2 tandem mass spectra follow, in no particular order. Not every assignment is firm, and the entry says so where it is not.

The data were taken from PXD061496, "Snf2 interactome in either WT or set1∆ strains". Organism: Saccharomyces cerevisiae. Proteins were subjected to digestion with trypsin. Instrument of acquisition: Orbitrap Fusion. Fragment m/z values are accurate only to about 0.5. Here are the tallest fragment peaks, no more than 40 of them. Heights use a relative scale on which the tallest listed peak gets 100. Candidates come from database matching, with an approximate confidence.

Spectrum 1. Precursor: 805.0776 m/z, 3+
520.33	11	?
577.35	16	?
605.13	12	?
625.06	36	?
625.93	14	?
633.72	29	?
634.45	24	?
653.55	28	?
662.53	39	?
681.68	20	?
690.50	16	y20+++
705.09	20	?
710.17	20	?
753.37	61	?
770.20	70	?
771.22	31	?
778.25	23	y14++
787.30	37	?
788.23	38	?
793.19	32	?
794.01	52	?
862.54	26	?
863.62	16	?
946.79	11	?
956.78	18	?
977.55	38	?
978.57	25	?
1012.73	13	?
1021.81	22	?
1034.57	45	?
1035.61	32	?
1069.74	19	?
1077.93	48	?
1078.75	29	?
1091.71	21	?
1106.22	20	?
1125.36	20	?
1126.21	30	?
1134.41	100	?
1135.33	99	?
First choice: QTNSSLGGIGDSNAYTTINSKKR as its M+1 isotope
Estimated confidence: 0.50

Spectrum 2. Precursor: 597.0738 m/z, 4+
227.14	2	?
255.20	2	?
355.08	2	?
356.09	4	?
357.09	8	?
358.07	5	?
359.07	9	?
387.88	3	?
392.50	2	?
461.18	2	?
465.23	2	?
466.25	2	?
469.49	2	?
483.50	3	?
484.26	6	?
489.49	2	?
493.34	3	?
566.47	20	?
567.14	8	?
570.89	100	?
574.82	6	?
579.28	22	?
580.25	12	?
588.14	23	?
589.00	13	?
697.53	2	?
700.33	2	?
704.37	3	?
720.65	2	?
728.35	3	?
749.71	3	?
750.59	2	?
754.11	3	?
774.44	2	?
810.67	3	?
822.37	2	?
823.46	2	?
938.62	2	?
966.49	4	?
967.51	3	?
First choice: unidentified